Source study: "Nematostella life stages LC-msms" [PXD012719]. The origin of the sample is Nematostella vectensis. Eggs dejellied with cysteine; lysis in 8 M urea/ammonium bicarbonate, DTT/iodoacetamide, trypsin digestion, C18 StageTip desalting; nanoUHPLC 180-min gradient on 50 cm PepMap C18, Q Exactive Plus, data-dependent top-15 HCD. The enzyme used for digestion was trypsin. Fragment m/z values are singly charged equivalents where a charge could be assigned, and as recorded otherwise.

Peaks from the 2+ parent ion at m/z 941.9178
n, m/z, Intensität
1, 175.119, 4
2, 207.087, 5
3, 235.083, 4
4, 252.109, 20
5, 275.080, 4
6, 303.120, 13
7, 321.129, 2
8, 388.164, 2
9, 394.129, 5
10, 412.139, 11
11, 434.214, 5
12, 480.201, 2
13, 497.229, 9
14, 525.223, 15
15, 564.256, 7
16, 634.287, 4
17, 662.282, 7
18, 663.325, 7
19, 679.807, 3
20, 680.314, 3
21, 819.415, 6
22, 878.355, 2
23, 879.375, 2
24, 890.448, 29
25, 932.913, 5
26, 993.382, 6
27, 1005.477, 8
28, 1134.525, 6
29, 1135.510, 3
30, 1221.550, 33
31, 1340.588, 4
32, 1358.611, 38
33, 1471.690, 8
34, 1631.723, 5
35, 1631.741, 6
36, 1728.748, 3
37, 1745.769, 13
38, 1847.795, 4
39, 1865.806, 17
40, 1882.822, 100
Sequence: HNC(+57.02)IHSEDAGVVC(+57.02)QTR
Confidence: confident, 99%
Chemical formula: C74H119N27O27S2; Calculated mass: 1881.8210 Da; Precursor error: +0.0 ppm; Explained intensity: 86%; Bonds covered: 12 of 15; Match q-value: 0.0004; Species: Nematostella vectensis; Neutral mass: 1881.821 Da
Fragment matches: 175.119 is y1 | 235.083 is b2-17 | 252.109 is b2 | 275.080 is int NC(+57.02) | 388.164 is int NC(+57.02)I | 394.129 is b3-18 | 412.139 is b3 | 497.229 is a4 | 525.223 is b4 | 564.256 is y4 | 634.287 is a5 | 662.282 is b5 | 663.325 is y5 | 679.807 is y12(2+) | 680.314 is y12(2+)+i | 819.415 is y7 | 878.355 is b7 | 890.448 is y8 | 932.913 is parent-18(2+) | 993.382 is b8 | 1005.477 is y9 | 1134.525 is y10 | 1221.550 is y11 | 1340.588 is y12-18 | 1358.611 is y12 | 1471.690 is y13 | 1631.723 is y14 | 1728.748 is y15-17 | 1745.769 is y15 | 1882.822 is parent